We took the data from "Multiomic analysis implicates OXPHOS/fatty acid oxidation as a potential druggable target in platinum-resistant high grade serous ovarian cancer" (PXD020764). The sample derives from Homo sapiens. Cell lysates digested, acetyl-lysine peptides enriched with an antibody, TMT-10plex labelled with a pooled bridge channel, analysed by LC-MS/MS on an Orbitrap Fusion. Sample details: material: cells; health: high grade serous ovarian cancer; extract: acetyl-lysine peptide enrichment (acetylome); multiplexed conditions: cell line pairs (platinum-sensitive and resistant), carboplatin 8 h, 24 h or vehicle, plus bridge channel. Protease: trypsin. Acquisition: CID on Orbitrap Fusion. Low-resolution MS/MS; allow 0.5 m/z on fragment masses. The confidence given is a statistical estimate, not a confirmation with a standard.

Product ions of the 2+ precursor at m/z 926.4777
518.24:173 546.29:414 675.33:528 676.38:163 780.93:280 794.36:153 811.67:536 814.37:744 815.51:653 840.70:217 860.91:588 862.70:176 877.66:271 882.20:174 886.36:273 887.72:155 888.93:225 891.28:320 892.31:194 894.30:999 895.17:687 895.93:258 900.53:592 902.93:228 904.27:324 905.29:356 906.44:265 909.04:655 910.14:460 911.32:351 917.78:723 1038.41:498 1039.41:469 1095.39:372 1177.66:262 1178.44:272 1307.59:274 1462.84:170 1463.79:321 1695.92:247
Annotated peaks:
814.37,y7+
1177.66,y10+
1462.84,y13+
546.29,b3+
675.33,b4+
1038.41,b7+
891.28,b6-H2O+
518.24,a3+
794.36,a5+
1307.59,a10+
917.78,parent-H2O++
676.38,b4+ isotope
892.31,b6-H2O+ isotope
Candidate sequences: {"(+229.16)-C(+57.02)GVEFSEPSLATK(+42.01)R": 0.90}
Chemical formula: C77[13C]4H131N20[15N]O26S
Precursor error: +0.5 ppm
Matched intensity: 31%
Cleavages seen: 4 of 13
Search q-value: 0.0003
From protein: Mitotic deacetylase-associated SANT domain protein (MIDEAS, Q6PJG2)
Protein positions: 502-515
Organism: Homo sapiens
Residues whose order the peaks leave open: G2-V3, F5-E7, P8-R14